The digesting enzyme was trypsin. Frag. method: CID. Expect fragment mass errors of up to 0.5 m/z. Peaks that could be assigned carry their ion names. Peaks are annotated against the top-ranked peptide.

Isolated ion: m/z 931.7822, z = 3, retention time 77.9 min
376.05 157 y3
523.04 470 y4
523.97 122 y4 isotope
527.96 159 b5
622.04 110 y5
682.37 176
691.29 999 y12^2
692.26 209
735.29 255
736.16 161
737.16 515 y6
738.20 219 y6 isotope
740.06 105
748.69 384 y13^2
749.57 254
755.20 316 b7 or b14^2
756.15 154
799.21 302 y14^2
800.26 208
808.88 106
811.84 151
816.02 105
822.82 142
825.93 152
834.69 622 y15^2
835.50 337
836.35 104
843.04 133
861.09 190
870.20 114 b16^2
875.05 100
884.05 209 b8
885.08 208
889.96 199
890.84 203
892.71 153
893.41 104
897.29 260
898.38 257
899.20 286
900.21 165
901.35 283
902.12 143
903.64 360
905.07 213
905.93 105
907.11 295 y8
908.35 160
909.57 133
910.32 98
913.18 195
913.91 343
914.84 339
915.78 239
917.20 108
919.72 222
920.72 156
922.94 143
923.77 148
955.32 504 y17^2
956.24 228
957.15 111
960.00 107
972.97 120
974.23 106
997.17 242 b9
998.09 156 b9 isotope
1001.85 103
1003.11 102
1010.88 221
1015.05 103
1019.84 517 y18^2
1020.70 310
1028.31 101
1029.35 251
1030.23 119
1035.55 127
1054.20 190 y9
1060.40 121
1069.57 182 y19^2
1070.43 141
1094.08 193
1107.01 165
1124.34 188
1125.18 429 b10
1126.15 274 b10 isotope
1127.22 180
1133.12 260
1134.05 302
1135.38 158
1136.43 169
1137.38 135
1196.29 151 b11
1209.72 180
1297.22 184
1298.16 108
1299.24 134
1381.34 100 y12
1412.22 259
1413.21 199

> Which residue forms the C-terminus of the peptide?
That is arginine (R).

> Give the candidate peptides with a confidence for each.
ELDGIQVELQATDPTEM[Oxidation]GLDVFNSR
How sure: 0.99

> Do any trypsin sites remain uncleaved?
None present.